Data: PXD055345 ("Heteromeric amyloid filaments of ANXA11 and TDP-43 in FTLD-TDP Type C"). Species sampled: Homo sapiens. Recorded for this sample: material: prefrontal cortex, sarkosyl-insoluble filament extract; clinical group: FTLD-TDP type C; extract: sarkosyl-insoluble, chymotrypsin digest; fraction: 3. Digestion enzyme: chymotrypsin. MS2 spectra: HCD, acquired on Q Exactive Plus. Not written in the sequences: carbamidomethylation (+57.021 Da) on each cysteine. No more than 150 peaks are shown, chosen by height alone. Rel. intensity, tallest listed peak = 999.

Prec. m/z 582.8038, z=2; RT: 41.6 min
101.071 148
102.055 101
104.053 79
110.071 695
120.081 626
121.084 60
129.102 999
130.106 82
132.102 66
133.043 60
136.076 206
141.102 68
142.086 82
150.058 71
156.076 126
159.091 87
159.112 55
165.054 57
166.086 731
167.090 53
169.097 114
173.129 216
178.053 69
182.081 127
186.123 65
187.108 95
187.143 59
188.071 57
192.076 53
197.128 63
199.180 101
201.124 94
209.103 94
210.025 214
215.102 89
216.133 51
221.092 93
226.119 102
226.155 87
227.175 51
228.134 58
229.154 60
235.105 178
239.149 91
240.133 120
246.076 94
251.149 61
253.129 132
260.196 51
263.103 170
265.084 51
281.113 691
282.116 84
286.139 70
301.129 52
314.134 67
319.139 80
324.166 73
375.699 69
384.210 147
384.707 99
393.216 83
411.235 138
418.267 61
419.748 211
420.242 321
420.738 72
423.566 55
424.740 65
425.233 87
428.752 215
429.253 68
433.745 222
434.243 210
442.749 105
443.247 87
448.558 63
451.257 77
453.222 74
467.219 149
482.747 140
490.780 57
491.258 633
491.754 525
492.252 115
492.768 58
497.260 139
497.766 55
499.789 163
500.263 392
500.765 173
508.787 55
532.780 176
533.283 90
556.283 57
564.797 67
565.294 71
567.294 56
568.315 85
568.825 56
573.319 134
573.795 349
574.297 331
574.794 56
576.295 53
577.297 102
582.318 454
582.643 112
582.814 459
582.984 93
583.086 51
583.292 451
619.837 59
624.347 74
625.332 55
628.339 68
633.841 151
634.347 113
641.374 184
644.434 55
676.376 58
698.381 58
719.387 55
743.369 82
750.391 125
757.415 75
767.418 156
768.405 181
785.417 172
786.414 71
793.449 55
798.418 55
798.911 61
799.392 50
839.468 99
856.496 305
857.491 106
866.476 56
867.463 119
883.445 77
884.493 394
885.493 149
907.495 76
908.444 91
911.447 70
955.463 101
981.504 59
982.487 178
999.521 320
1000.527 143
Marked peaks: 166.086 y(1) | 281.113 y(2) | 491.258 b(9)-H2O^2 | 120.081 F immonium | 491.754 b(9)-NH3^2 | 884.493 b(8) | 500.263 b(9)^2 | 573.795 p-H2O^2 | 574.297 p-H2O^2 isotope | 999.521 b(9) | 856.496 a(8) | 433.745 b(8)-H2O^2 | 434.243 b(8)-H2O^2 isotope | 641.374 b(5) | 768.405 b(7)-NH3 | 982.487 b(9)-NH3 | 500.765 b(9)^2 isotope | 785.417 b(7) | 263.103 y(2)-H2O | 767.418 b(7)-H2O | 885.493 b(8) isotope | 101.071 a(1) | 384.210 b(7)-H2O^2 | 1000.527 b(9) isotope | 240.133 b(2)-NH3 | 867.463 b(8)-NH3 | 492.252 b(9)-NH3^2 isotope | 169.097 internal SV-H2O | 442.749 b(8)^2 | 384.707 b(7)-NH3^2 | 187.108 internal SV | 239.149 b(2)-H2O | 908.444 y(8) | 215.102 internal VD | 443.247 b(8)^2 isotope | 282.116 y(2) isotope | 393.216 b(7)^2 | 624.347 b(5)-NH3 | 786.414 b(7) isotope | 286.139 internal LDG | 121.084 F immonium isotope | 981.504 b(9)-H2O | 574.794 p-H2O^2 2nd isotope | 866.476 b(8)-H2O | 159.112 internal SV-CO | 167.090 y(1) isotope
Peptide: QKRLDGSVDF (0.99)
Elemental formula: C50H81N15O17; Share of listed intensity explained: 44%; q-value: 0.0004; Taxon: Homo sapiens; Residues whose order the peaks leave open: Q1-K2, R3-D5, G6-S7